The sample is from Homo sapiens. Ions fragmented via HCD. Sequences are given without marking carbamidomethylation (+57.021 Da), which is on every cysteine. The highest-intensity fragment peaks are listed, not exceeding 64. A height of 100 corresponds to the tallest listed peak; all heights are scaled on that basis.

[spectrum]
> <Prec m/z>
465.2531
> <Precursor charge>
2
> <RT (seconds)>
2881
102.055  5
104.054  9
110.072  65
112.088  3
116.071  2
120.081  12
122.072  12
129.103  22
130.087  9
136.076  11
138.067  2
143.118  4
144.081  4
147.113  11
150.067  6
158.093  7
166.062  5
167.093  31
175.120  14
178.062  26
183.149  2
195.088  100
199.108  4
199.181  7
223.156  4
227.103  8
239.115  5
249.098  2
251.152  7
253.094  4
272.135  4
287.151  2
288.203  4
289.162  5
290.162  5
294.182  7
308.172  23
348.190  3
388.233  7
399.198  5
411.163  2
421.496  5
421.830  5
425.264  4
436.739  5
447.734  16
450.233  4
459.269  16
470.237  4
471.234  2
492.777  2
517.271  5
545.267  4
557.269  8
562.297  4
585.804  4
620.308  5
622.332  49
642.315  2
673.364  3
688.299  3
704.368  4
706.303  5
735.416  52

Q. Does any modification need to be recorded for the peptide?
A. None to report.

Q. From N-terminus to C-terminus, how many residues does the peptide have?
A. Its length is 9 residues.

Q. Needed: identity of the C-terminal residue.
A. Residue: arginine (R).

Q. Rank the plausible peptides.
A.
1) GHLYAVGGR	99%

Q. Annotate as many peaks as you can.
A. 195.088: b2+, 110.072: imm. H, 735.416: y7+, 622.332: y6+, 167.093: a2+, 308.172: b3+, 459.269: y5+, 175.120: y1+, 136.076: imm. Y, 158.093: y1-NH3+, 251.152: internal HL, 388.233: y4+, 289.162: y3+, 436.739: y8++, 290.162: b3-H2O+, 223.156: internal HL-CO, 272.135: y3-NH3+, 348.190: internal LYA, 112.088: imm. R-NH3, 471.234: b4+

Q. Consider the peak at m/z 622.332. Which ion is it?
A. At m/z 622.332 the ion is y6+, which denotes the last 6 residues (YAVGGR), charge 1+.

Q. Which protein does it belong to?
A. Kelch-like protein 9 (KLHL9, Q9P2J3), residues 399 to 407.